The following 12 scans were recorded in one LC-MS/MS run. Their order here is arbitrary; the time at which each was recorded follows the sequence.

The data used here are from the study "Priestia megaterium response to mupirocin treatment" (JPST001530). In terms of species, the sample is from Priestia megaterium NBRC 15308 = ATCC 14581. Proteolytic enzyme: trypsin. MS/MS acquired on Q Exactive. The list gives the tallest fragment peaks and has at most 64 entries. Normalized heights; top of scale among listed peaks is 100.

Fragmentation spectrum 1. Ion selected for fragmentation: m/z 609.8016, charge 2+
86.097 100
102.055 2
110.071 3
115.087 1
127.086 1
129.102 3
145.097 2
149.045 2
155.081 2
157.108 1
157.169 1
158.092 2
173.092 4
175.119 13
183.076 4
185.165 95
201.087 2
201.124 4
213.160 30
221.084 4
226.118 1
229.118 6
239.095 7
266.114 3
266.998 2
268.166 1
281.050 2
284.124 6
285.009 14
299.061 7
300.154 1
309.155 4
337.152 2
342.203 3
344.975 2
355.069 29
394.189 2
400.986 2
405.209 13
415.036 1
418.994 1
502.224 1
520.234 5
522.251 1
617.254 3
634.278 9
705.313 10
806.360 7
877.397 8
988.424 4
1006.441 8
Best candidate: IVEATANDTER (confidence 99%)
Fragment ions:
- Imm-L/I, 86.097
- Imm-E, 102.055
- int(AT-28), 145.097
- int(AT-18), 155.081
- y1-18, 157.108
- y1-17, 158.092
- int(AT), 173.092
- y1, 175.119
- int(EA-18), 183.076
- a2, 185.165
- int(EA), 201.087
- int(VE-28), 201.124
- b2, 213.160
- int(VE), 229.118
- int(VEA), 300.154
- b3, 342.203
- y3, 405.209
- y4-18, 502.224
- y4, 520.234
- y5-17, 617.254
- y5, 634.278
- y6, 705.313
- y7, 806.360
- y8, 877.397
- y9-18, 988.424
- y9, 1006.441
RT (min): 16.2

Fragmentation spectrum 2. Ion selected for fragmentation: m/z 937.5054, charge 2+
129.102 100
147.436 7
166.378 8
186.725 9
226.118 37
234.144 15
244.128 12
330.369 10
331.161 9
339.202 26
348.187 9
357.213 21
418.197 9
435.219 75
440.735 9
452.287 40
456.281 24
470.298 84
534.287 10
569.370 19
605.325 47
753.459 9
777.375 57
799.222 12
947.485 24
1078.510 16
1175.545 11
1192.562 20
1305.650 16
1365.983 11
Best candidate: IDKIVINMGIGDAVSNSK (confidence 99%)
Fragment ions:
- y1-18, 129.102
- y2, 234.144
- int(DK), 244.128
- y3-17, 331.161
- b3-18, 339.202
- y3, 348.187
- b3, 357.213
- y4-17, 418.197
- y4, 435.219
- b4-18, 452.287
- int(DKIV), 456.281
- b4, 470.298
- y5, 534.287
- b5, 569.370
- y6, 605.325
- y8, 777.375
- y10, 947.485
- y11, 1078.510
- y12-17, 1175.545
- y12, 1192.562
- y13, 1305.650
RT (min): 67.0

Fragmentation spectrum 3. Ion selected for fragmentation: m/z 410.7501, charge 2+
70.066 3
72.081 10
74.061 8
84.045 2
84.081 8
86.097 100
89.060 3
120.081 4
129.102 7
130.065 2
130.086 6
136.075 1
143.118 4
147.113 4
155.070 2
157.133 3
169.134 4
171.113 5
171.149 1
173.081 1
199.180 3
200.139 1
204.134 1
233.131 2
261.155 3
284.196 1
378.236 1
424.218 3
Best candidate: LGLLYGGK (confidence 99%)
Fragment ions:
- Imm-K-17, 84.081
- Imm-L/I, 86.097
- y1-18, 129.102
- y1-17, 130.086
- Imm-Y, 136.075
- a2, 143.118
- y1, 147.113
- b2, 171.113
- y2, 204.134
- y3, 261.155
- b3, 284.196
- y4, 424.218
RT (min): 45.0

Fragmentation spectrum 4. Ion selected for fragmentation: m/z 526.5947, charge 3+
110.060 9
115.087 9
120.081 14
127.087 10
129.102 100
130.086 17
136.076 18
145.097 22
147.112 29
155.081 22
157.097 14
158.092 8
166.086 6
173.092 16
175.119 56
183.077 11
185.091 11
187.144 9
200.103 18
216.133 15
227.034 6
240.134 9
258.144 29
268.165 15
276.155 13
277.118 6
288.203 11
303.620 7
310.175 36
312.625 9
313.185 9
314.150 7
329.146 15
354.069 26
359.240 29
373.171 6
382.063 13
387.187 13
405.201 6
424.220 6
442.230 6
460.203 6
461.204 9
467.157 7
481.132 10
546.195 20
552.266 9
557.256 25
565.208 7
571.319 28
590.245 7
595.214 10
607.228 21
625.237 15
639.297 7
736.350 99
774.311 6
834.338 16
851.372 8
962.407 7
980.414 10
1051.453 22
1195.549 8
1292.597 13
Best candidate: ATLPSKEDPSFEEK (confidence 99%)
Fragment ions:
- Imm-F, 120.081
- y1-18, 129.102
- y1-17, 130.086
- a2, 145.097
- y1, 147.112
- b2-18, 155.081
- b2, 173.092
- y2-18, 258.144
- b3-18, 268.165
- y2, 276.155
- int(PSK), 313.185
- int(KED), 373.171
- y3-18, 387.187
- y3, 405.201
- int(PSKE), 442.230
- int(SKED), 460.203
- int(PSFE), 461.204
- y4, 552.266
- int(PSKED), 557.256
- int(PSFEE), 590.245
- y5, 639.297
- y6, 736.350
- y7, 851.372
- y8-18, 962.407
- y8, 980.414
- y10, 1195.549
- y11, 1292.597
RT (min): 25.4

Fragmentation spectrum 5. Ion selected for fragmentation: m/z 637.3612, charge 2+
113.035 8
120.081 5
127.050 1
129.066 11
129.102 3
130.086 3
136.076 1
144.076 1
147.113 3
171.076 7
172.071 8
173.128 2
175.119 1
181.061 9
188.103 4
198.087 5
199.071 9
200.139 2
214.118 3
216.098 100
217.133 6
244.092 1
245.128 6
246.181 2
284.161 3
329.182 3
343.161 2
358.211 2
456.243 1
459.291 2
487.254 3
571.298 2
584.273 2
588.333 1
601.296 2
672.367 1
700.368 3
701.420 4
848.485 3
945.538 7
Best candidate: TNIPFLENVVK (confidence 99%)
Fragment ions:
- Imm-F, 120.081
- y1-18, 129.102
- y1-17, 130.086
- y1, 147.113
- a2, 188.103
- b2-18, 198.087
- b2-17, 199.071
- int(NV), 214.118
- b2, 216.098
- int(PF-28), 217.133
- int(EN), 244.092
- int(PF), 245.128
- y2, 246.181
- b3, 329.182
- int(ENV), 343.161
- int(IPF), 358.211
- int(LENV), 456.243
- y4, 459.291
- int(PFLE), 487.254
- y5, 588.333
- int(PFLEN), 601.296
- int(PFLENV), 700.368
- y6, 701.420
- y7, 848.485
- y8, 945.538
RT (min): 89.3

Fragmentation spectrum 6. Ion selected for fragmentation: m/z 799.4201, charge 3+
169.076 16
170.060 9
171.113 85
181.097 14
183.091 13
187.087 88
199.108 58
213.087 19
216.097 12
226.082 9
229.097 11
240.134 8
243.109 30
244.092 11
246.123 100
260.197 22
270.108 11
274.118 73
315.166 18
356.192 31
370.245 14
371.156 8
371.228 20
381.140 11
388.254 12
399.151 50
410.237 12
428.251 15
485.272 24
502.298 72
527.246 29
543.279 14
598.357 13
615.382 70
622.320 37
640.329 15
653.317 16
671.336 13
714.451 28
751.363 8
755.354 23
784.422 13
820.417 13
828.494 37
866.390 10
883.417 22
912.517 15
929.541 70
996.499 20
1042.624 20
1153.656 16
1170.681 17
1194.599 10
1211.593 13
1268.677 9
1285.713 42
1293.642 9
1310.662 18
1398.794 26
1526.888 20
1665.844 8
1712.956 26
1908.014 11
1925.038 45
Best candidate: SWPTPDGEKIDQITNVINQIK (confidence 98%)
Fragment ions:
- int(PT-28), 171.113
- int(PT-18), 181.097
- int(PT), 199.108
- int(PD), 213.087
- int(TN), 216.097
- int(NQ), 243.109
- int(DQ), 244.092
- a2, 246.123
- y2, 260.197
- int(PDG), 270.108
- b2, 274.118
- int(GEK), 315.166
- int(INQ), 356.192
- y3-18, 370.245
- int(TPDG), 371.156
- y3-17, 371.228
- y3, 388.254
- int(PDGE), 399.151
- int(GEKI), 428.251
- y4-17, 485.272
- y4, 502.298
- int(PDGEK), 527.246
- y5-17, 598.357
- y5, 615.382
- int(PDGEKI), 640.329
- y6, 714.451
- y7, 828.494
- y8-17, 912.517
- y8, 929.541
- y9, 1042.624
- y10-17, 1153.656
- y10, 1170.681
- y11-17, 1268.677
- y11, 1285.713
- y12, 1398.794
- y13, 1526.888
- y15, 1712.956
- y17-17, 1908.014
- y17, 1925.038
RT (min): 97.0

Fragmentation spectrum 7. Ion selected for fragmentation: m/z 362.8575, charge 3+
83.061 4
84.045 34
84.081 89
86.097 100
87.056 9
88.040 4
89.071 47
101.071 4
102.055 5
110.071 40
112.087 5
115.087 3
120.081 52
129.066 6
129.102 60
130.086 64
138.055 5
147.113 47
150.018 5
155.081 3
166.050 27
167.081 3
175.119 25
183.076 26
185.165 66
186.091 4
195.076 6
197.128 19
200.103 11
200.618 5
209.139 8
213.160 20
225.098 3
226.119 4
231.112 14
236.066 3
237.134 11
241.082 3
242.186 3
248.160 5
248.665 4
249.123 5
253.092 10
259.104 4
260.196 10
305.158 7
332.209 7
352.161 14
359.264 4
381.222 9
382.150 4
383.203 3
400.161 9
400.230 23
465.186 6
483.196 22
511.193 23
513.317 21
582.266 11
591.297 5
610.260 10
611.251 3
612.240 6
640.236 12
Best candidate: AQEFDHVIK (confidence 99%)
Fragment ions:
- Imm-E-18, 84.045
- Imm-K-17, 84.081
- Imm-L/I, 86.097
- Imm-D, 88.040
- Imm-Q, 101.071
- Imm-E, 102.055
- Imm-H, 110.071
- Imm-F, 120.081
- y1-18, 129.102
- y1-17, 130.086
- y1, 147.113
- b2-17, 183.076
- b2, 200.103
- y2-18, 242.186
- y4^2+, 248.665
- y2, 260.196
- int(DHV), 352.161
- y3, 359.264
- int(FDH), 400.161
RT (min): 22.7

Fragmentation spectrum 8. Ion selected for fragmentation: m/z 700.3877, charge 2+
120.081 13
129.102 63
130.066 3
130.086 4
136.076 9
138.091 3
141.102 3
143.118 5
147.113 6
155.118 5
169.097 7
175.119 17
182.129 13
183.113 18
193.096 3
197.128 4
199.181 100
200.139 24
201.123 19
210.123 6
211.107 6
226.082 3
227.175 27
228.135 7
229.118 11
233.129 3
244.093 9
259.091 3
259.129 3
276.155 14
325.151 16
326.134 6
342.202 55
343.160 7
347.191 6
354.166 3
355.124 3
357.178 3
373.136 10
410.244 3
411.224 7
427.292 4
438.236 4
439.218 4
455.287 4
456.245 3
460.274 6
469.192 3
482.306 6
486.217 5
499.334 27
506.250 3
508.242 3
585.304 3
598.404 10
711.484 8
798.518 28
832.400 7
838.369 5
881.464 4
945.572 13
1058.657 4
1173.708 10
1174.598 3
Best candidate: IIDILNEELAKE (confidence 99%)
Fragment ions:
- a2, 199.181
- b2, 227.175
- y2-17, 259.129
- y2, 276.155
- b3, 342.202
- y3, 347.191
- int(NEE-18), 355.124
- int(LNE), 357.178
- int(NEE), 373.136
- a4, 427.292
- b4, 455.287
- int(DILN), 456.245
- y4, 460.274
- int(LNEE), 486.217
- y7, 832.400
RT (min): 85.8

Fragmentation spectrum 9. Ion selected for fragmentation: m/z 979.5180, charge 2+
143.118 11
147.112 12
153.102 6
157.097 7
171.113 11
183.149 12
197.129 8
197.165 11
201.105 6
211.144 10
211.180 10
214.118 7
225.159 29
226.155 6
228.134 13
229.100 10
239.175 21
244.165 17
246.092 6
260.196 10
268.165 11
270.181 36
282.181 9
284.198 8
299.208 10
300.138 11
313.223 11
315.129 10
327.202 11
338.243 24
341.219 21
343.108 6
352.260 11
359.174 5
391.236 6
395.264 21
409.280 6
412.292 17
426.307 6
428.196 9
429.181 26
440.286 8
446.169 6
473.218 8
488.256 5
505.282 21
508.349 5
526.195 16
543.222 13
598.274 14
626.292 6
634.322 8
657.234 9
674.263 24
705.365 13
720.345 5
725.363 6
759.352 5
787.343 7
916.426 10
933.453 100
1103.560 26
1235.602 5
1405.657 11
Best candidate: VGLIGLGNMGLPMAENMIK (confidence 99%)
Fragment ions:
- y1, 147.112
- b2, 157.097
- int(GLG), 228.134
- y2, 260.196
- int(GLP), 268.165
- b3, 270.181
- int(GLI), 284.198
- int(PMA), 300.138
- int(AEN), 315.129
- int(GLIG), 341.219
- int(NMI), 359.174
- y3, 391.236
- a5, 412.292
- int(PMAE), 429.181
- b5, 440.286
- int(MAEN), 446.169
- y4-17, 488.256
- y4, 505.282
- int(PMAEN), 543.222
- y5, 634.322
- int(PMAENM), 674.263
- y6, 705.365
- y8-17, 916.426
- y8, 933.453
- y10, 1103.560
- y13, 1405.657
RT (min): 102.4

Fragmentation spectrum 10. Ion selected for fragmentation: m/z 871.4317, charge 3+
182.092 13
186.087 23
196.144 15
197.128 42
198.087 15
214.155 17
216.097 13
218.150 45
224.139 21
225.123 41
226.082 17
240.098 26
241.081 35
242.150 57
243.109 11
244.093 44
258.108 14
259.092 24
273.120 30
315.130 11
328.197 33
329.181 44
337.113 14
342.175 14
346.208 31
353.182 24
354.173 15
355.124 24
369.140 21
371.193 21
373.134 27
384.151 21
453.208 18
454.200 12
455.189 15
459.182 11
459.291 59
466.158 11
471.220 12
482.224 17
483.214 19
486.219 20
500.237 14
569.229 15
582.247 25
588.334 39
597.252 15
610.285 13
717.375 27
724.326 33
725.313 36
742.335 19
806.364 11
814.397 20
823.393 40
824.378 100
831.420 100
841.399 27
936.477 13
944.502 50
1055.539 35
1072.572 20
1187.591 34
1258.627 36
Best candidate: QLEEQNVIQSGQADQINEELQAK (confidence 99%)
Fragment ions:
- int(GQ), 186.087
- int(QS-18), 198.087
- a2, 214.155
- int(QS), 216.097
- y2, 218.150
- b2-18, 224.139
- b2-17, 225.123
- int(EQ-18), 240.098
- int(EE-18), 241.081
- b2, 242.150
- int(QN), 243.109
- int(DQ), 244.093
- int(EQ), 258.108
- int(EE), 259.092
- int(QSG), 273.120
- int(QAD), 315.130
- y3-18, 328.197
- y3-17, 329.181
- int(QNV), 342.175
- y3, 346.208
- b3-18, 353.182
- int(NEE-18), 355.124
- b3, 371.193
- int(NEE), 373.134
- y4, 459.291
- int(EQNV), 471.220
- b4-18, 482.224
- int(INEE), 486.219
- b4, 500.237
- y5, 588.334
- b5-18, 610.285
- y6, 717.375
- b6-18, 724.326
- b6-17, 725.313
- b6, 742.335
- y7-17, 814.397
- b7-18, 823.393
- b7-17, 824.378
- y7, 831.420
- b7, 841.399
- b8-18, 936.477
- y8, 944.502
- y9-17, 1055.539
- y9, 1072.572
- y10, 1187.591
- y11, 1258.627
RT (min): 69.1

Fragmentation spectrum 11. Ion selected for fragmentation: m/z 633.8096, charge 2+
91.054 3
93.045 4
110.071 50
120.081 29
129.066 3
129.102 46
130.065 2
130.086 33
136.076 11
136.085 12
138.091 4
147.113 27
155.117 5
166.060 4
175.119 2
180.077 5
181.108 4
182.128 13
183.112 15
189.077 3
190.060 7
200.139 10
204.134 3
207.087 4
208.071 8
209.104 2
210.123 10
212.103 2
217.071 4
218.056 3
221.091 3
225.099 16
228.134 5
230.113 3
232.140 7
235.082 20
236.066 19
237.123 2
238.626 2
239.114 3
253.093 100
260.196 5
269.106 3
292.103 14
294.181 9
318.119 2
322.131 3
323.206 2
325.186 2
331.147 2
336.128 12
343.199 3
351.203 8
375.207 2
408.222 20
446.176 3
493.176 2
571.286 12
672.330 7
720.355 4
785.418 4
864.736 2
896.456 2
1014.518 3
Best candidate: DHTQLTYGGFK (confidence 99%)
Fragment ions:
- Imm-H, 110.071
- Imm-F, 120.081
- y1-18, 129.102
- y1-17, 130.086
- Imm-Y, 136.076
- y1, 147.113
- int(TQ-18), 212.103
- int(YG), 221.091
- a2, 225.099
- int(TQ), 230.113
- b2-18, 235.082
- int(HT), 239.114
- b2, 253.093
- y2, 294.181
- int(TQL-18), 325.186
- b3-18, 336.128
- int(TQL), 343.199
- y3, 351.203
- y4, 408.222
- y5, 571.286
- y6, 672.330
- y7, 785.418
- y8-17, 896.456
- y9, 1014.518
RT (min): 33.5

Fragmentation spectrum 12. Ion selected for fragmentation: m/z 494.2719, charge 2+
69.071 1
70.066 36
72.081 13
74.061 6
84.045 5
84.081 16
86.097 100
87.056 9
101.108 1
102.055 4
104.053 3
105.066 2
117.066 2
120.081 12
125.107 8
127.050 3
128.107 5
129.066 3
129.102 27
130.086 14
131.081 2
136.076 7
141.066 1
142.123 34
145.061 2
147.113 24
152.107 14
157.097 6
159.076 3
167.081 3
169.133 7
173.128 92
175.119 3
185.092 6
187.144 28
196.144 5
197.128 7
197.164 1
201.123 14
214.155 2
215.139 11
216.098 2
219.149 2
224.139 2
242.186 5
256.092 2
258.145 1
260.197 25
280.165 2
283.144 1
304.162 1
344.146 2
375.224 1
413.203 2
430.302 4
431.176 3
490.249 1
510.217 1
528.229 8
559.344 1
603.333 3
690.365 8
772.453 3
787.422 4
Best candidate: SIPSLDDIK (confidence 99%)
Fragment ions:
- Imm-P, 70.066
- Imm-K-17, 84.081
- Imm-L/I, 86.097
- Imm-K, 101.108
- y1-18, 129.102
- y1-17, 130.086
- y1, 147.113
- int(PS-28), 157.097
- int(PS-18), 167.081
- a2, 173.128
- int(PS), 185.092
- b2, 201.123
- y2-18, 242.186
- y2, 260.197
- b3-18, 280.165
- int(LDD), 344.146
- y3, 375.224
- int(PSLD), 413.203
- int(SLDD), 431.176
- y4, 490.249
- int(PSLDD), 528.229
- y5, 603.333
- y6, 690.365
- y7, 787.422
RT (min): 54.9